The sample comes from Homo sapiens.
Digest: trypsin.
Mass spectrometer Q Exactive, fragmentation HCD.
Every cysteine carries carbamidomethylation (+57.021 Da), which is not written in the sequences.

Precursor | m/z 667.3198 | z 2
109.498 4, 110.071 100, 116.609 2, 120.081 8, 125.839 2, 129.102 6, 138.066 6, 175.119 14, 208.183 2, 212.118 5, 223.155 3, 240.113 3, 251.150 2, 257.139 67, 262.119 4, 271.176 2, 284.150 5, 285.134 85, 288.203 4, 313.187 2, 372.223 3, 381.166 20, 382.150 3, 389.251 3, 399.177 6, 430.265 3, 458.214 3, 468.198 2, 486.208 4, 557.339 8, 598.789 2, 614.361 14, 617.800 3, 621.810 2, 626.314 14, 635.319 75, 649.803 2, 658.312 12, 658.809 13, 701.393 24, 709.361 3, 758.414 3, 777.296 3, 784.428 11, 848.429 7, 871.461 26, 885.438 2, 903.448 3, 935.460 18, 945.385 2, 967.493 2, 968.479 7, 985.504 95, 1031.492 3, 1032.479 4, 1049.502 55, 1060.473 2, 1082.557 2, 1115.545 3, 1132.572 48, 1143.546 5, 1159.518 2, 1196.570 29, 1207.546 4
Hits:
- HFNSM[+15.9949]SGPATLR, 99%
PTMs: oxidation on M5
Calculated monoisotopic mass: 1332.6245 Da
Intensity explained: 88%
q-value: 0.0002
From protein: Acyl-coenzyme A thioesterase 9, mitochondrial (ACOT9, Q9Y305)
Species: Homo sapiens
Labelled peaks:
mz,ion
175.119,y1
288.203,y2
389.251,y3
557.339,y5
614.361,y6
701.393,y7
848.429,y8
935.460,y9
1049.502,y10
1196.570,y11
598.789,y11++
285.134,b2
399.177,b3
486.208,b4
777.296,b7
945.385,b9
1159.518,b11
271.176,y2-NH3
372.223,y3-NH3
784.428,y8-CH4SO
871.461,y9-CH4SO
985.504,y10-CH4SO
1031.492,y10-H2O
1032.479,y10-NH3
1132.572,y11-CH4SO
381.166,b3-H2O
382.150,b3-NH3
468.198,b4-H2O
257.139,a2
458.214,a4
635.319,precursor-CH4SO++
658.312,precursor-H2O++
658.809,precursor-NH3++
262.119,int. FN
110.071,Imm-H
120.081,Imm-F